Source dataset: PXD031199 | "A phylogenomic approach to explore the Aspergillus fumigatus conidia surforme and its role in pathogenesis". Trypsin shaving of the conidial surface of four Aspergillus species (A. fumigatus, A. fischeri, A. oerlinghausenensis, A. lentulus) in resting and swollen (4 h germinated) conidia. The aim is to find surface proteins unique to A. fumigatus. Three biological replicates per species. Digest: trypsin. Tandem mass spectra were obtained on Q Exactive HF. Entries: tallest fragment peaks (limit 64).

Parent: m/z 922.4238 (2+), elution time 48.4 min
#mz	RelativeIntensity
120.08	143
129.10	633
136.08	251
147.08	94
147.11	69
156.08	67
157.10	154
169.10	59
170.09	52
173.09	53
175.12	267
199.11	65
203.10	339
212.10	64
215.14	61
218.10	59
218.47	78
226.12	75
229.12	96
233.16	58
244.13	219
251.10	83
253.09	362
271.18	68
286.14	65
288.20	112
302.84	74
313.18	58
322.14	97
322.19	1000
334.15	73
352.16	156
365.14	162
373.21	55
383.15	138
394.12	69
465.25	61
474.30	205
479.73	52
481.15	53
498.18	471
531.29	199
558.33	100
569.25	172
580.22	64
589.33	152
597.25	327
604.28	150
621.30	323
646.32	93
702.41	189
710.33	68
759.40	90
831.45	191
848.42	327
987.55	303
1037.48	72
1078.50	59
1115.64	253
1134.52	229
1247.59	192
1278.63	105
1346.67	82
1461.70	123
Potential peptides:
#1 NMHDVIGNDGAVPSDFR (almost certain, 99%)
Chemical formula: C77H118N24O27S
Precursor error: +0.6 ppm
Matched intensity: 48%
Bond coverage: 8 of 16
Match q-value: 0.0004
Precursor neutral mass: 1842.833 Da
Stretches of unproven order: N1-H3, G7-D9, G10-V12, P13-D15
Annotation: y2 (322.19); b4 (498.18); int. HD (253.09); y8 (848.42); b5 (597.25); y5 (621.30); y1 (175.12); y11 (1134.52); y12 (1247.59); a5 (569.25); b3-H2O (365.14); int. HDV (352.16); y5-NH3 (604.28); immonium F (120.08); b3 (383.15); y14 (1461.70); y13 (1346.67); b6 (710.33); b5-NH3 (580.22); int. HDVI (465.25); a2 (218.10); b4-NH3 (481.15)